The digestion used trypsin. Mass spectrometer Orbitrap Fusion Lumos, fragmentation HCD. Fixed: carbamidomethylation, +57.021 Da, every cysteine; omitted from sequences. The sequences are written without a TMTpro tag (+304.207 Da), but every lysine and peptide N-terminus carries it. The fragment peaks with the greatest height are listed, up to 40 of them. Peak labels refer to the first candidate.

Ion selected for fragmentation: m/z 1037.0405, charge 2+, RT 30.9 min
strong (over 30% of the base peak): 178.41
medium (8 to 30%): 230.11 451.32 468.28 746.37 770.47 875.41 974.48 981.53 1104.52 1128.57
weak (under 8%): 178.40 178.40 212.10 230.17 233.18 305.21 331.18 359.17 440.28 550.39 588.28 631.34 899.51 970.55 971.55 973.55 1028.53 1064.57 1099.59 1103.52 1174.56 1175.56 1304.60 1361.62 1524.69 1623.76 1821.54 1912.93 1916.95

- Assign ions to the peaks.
  * 451.32 = y1+ +K
* 550.39 = y2+ +V
* 770.47 = y4+ +GY
* 899.51 = y5+ +E
* 970.55 = y6+ +A
* 1099.59 = y7+ +E
* 468.28 = b1+ +Y
* 631.34 = b2+ +Y
* 746.37 = b3+ +D
* 875.41 = b4+ +E
* 974.48 = b5+ +V
* 1103.52 = b6+ +E
* 1174.56 = b7+ +A
* 440.28 = a1+
* 1028.53 = precursor-NH3++
* 305.21 = tag ion
* 971.55 = y6+ 13C
* 1175.56 = b7+ 13C

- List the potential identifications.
  YYDEVEAEGYVK
Posterior probability: 99%
Competing matches: none in contention

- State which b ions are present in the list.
  b1, b2, b3, b4, b5, b6 and b7.

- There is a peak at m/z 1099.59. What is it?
  Ion: y7+. m/z: 1099.59. Corresponds to the last 7 residues (EAEGYVK), charge 1+.

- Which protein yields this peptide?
  Ubiquitin carboxyl-terminal hydrolase 11 (USP11, P51784), residues 755 to 766.